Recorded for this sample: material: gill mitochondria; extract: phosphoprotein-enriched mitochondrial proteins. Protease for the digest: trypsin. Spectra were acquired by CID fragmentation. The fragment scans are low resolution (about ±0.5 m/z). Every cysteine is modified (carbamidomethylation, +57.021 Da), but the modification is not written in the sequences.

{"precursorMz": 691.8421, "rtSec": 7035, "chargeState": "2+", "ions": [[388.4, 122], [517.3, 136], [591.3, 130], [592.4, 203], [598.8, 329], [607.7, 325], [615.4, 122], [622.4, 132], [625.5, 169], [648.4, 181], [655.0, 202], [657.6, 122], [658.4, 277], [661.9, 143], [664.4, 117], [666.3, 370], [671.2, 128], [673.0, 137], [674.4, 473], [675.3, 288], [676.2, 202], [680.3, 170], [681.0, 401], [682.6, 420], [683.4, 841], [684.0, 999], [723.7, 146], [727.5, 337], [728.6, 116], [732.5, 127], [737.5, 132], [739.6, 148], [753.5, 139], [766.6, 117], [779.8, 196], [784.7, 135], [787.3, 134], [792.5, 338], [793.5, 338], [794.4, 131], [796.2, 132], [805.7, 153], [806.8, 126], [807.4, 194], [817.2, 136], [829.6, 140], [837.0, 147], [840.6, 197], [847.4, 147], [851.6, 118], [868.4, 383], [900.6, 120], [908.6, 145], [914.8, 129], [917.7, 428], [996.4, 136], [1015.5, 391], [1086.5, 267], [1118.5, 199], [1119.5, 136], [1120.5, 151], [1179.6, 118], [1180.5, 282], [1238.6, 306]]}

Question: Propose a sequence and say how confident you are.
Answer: (-17.03)-QGQMYGYALAIGK
P(correct): 0.95

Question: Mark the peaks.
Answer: y4 (388.4) | y8 (792.5) | y10 +MY (1086.5) | y11++ +Q (607.7) | b5 (591.3) | b6 +G (648.4) | b11 (1179.6) | p-H2O++ (682.6)

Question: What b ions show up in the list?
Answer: b5, b6 and b11.

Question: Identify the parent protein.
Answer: Integrin alpha second immunoglobulin-like domain-containing protein (A0A8W8M8W7), residues 230 to 242.

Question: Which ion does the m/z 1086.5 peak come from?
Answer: m/z 1086.5 = y10; the last 10 residues (MYGYALAIGK), charge 1+.

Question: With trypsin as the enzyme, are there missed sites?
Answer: No, none.